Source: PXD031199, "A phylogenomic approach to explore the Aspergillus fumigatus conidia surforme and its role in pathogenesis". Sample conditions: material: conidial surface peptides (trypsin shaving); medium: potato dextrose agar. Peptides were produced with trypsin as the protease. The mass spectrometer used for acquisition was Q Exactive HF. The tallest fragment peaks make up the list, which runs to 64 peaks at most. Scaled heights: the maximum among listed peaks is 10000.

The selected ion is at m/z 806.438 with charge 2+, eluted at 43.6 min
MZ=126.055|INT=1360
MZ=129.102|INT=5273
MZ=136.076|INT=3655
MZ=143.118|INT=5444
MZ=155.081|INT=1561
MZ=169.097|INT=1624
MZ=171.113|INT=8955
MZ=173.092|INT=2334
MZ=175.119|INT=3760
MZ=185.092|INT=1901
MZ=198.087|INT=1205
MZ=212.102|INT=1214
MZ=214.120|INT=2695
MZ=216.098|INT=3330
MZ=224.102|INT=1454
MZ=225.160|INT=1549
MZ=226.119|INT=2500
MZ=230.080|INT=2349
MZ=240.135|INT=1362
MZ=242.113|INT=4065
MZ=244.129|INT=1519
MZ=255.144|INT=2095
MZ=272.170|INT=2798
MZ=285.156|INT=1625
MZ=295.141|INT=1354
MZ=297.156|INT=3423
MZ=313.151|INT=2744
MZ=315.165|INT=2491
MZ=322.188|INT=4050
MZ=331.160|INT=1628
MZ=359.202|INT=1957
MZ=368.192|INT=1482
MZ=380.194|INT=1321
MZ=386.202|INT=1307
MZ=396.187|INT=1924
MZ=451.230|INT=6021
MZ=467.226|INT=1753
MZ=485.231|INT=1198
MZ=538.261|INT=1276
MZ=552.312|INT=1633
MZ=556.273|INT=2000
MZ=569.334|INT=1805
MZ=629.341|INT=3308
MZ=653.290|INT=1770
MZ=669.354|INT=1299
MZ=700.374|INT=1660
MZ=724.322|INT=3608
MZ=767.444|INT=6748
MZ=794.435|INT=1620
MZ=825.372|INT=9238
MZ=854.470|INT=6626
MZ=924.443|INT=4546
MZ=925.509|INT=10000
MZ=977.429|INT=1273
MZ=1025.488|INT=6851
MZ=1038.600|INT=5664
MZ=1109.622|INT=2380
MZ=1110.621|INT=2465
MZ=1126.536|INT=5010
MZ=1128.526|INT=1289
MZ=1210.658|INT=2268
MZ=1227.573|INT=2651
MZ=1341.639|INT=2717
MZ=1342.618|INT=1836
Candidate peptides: {"ASTAATAIASPTPISPR": 0.98}
Modifications: none | Elemental formula: C69H118N20O24 | Explained intensity: 37% | Bonds covered: 11 of 16 | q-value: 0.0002 | Protein match: ADP-ribosylation factor GTPase-activating protein glo3 (ALT_4059, A0AAN5YX09) | Order taken from the database: A1-A4, P11-T12, P13-I14
Fragment matches:
MZ=126.055|INT=1360 = ?
MZ=129.102|INT=5273 = ?
MZ=136.076|INT=3655 = ?
MZ=143.118|INT=5444 = ?
MZ=155.081|INT=1561 = ?
MZ=169.097|INT=1624 = ?
MZ=171.113|INT=8955 = ?
MZ=173.092|INT=2334 = ?
MZ=175.119|INT=3760 = y1+
MZ=185.092|INT=1901 = ?
MZ=198.087|INT=1205 = ?
MZ=212.102|INT=1214 = ?
MZ=214.120|INT=2695 = ?
MZ=216.098|INT=3330 = ?
MZ=224.102|INT=1454 = ?
MZ=225.160|INT=1549 = ?
MZ=226.119|INT=2500 = int TAA-H2O
MZ=230.080|INT=2349 = ?
MZ=240.135|INT=1362 = ?
MZ=242.113|INT=4065 = b3-H2O+
MZ=244.129|INT=1519 = int TAA
MZ=255.144|INT=2095 = y2-NH3+
MZ=272.170|INT=2798 = y2+
MZ=285.156|INT=1625 = ?
MZ=295.141|INT=1354 = ?
MZ=297.156|INT=3423 = ?
MZ=313.151|INT=2744 = b4-H2O+
MZ=315.165|INT=2491 = int AATA
MZ=322.188|INT=4050 = ?
MZ=331.160|INT=1628 = b4+
MZ=359.202|INT=1957 = y3+
MZ=368.192|INT=1482 = ?
MZ=380.194|INT=1321 = ?
MZ=386.202|INT=1307 = ?
MZ=396.187|INT=1924 = ?
MZ=451.230|INT=6021 = ?
MZ=467.226|INT=1753 = ?
MZ=485.231|INT=1198 = b6-H2O+
MZ=538.261|INT=1276 = ?
MZ=552.312|INT=1633 = y5-NH3+
MZ=556.273|INT=2000 = b7-H2O+
MZ=569.334|INT=1805 = y5+
MZ=629.341|INT=3308 = ?
MZ=653.290|INT=1770 = ?
MZ=669.354|INT=1299 = b8-H2O+
MZ=700.374|INT=1660 = ?
MZ=724.322|INT=3608 = ?
MZ=767.444|INT=6748 = y7+
MZ=794.435|INT=1620 = ?
MZ=825.372|INT=9238 = ?
MZ=854.470|INT=6626 = y8+
MZ=924.443|INT=4546 = ?
MZ=925.509|INT=10000 = y9+
MZ=977.429|INT=1273 = ?
MZ=1025.488|INT=6851 = ?
MZ=1038.600|INT=5664 = y10+
MZ=1109.622|INT=2380 = y11+
MZ=1110.621|INT=2465 = y11+ isotope
MZ=1126.536|INT=5010 = ?
MZ=1128.526|INT=1289 = ?
MZ=1210.658|INT=2268 = y12+
MZ=1227.573|INT=2651 = ?
MZ=1341.639|INT=2717 = ?
MZ=1342.618|INT=1836 = ?
Further peaks fit a co-eluting peptide: VAVNTTTVTASDEFR [z=2] - 171.113 b2+, 322.188 y2+, 451.230 y3+, 653.290 y5+, 724.322 y6+, 825.372 y7+, 924.443 y8+, 1025.488 y9+, 1126.536 y10+